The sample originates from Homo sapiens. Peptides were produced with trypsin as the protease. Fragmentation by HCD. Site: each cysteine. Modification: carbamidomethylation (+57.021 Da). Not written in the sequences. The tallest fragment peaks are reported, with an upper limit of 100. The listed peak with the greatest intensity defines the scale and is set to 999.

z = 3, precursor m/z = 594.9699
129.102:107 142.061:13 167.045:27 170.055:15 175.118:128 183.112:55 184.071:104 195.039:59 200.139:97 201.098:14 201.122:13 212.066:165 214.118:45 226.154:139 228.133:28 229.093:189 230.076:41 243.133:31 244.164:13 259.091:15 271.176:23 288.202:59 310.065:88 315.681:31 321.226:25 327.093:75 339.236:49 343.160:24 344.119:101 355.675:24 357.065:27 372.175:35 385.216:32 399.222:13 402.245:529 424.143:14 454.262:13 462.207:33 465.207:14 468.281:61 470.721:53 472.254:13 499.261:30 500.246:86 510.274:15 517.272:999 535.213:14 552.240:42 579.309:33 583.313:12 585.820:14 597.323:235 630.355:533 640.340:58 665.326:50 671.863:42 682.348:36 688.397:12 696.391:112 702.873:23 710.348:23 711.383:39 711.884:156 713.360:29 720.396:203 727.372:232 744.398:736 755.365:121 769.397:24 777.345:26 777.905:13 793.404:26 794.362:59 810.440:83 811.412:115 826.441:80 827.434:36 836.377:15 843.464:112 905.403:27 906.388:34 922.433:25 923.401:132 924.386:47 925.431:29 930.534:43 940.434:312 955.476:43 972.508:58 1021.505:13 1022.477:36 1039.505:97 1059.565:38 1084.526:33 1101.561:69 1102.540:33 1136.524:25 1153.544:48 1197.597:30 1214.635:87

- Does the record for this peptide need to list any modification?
  Yes (deamidation on N12).

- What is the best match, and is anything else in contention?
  {"NNDPKLEEVNLN(deam)NIR": "98%"}

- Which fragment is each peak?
  175.118	y1
200.139	int. NL-28
201.098	a2
212.066	b2-17
214.118	int. VN
226.154	int. PK
228.133	int. NL
229.093	b2
230.076	int. ND
243.133	int. LE
259.091	int. EE
271.176	y2-17
288.202	y2
315.681	y5^2
327.093	b3-17
339.236	int. PKL
343.160	int. EVN
344.119	b3
372.175	int. LEE
385.216	y3-17
402.245	y3
424.143	b4-17
454.262	int. DPKL
462.207	b8-17^2
468.281	int. PKLE
470.721	b8^2
499.261	y4-18
500.246	y4-17
517.272	y4
552.240	b5-17
597.323	int. PKLEE
630.355	y5
665.326	b6-17
671.863	y11^2
682.348	b6
696.391	int. PKLEEV
711.383	y12-18^2
711.884	y12-17^2
720.396	y12^2
727.372	y6-17
744.398	y6
769.397	y13-17^2
777.905	y13^2
794.362	b7-17
826.441	y7-17
843.464	y7
923.401	b8-17
940.434	b8
955.476	y8-17
972.508	y8
1022.477	b9-17
1039.505	b9
1084.526	y9-17
1136.524	b10-17
1153.544	b10
1197.597	y10-17
1214.635	y10